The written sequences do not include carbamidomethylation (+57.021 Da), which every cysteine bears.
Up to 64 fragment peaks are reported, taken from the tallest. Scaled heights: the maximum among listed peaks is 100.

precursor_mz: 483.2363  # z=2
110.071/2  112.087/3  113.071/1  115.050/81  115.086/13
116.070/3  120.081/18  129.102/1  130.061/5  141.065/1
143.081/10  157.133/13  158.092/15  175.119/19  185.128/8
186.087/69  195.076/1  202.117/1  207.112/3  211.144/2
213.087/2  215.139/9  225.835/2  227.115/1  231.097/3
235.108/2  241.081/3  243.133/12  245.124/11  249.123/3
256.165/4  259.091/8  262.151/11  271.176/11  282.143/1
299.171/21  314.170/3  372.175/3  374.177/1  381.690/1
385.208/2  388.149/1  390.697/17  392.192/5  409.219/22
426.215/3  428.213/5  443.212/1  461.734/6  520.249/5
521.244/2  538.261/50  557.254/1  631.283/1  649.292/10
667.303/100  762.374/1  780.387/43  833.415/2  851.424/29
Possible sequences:
- (carb)-AALEEFSR	0.90
Calculated mass: 964.4614 Da
Precursor mass error: -3.5 ppm
Share of listed intensity explained: 90%
Backbone bonds with an ion: 7 of 7
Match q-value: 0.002
Species: Homo sapiens
Stretches of unproven order: none
Interpreted peaks:
667.303: y5
115.050: b1
186.087: b2
538.261: y4
780.387: y6
851.424: y7
409.219: y3
299.171: b3
175.119: y1
120.081: immonium F
390.697: y6^2
158.092: a2
157.133: int AL-CO
243.133: int LE
262.151: y2
245.124: y2-NH3
271.176: a3
649.292: y5-H2O
215.139: int LE-CO
185.128: int AL
259.091: int EE
428.213: b4
392.192: y3-NH3
520.249: y4-H2O
426.215: y7^2
207.112: int FS-CO
372.175: int LEE
241.081: int EE-H2O
314.170: int ALE
231.097: int EE-CO
112.087: immonium R-NH3
235.108: int FS
833.415: y7-H2O
381.690: y6-H2O^2
443.212: int ALEE
557.254: b5
762.374: y6-H2O

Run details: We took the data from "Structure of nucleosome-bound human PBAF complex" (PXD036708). The sample is from Homo sapiens. Protein cleavage by trypsin. Run on Q Exactive, fragmented with HCD.